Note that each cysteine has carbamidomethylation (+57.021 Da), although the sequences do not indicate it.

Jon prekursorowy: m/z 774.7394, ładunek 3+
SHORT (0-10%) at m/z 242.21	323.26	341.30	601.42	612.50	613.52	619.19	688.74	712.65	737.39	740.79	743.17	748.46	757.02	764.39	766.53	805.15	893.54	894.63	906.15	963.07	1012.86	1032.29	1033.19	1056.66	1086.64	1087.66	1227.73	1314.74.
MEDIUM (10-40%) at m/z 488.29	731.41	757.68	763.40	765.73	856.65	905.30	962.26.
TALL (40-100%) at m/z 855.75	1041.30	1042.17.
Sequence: LQGTNVTANSLHPGVVDTELTR
Confidence in the match: 90%
Mods: none; Elemental formula: C98H164N30O35; Calculated mass: 2321.1975 Da; Precursor mass error: -0.5 ppm; Matched intensity: 51%; Bonds covered: 10 of 21; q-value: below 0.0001
Peak annotations:
  242.21 b2
  601.42 y5-H2O
  612.50 y11^2+
  712.65 y13^2+
  731.41 y21-H2O^3+ or y21-NH3^3+
  737.39 y21^3+
  805.15 y15^2+
  855.75 y16^2+
  905.30 y17^2+
  962.26 y18^2+
  1012.86 y19^2+
  1032.29 y20-H2O^2+
  1041.30 y20^2+
  1086.64 y10
  1087.66 y10 isotope

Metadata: Organism(s): Magallana gigas. The sample was digested using trypsin. Fragments were measured at unit resolution, so match them within 0.5 m/z.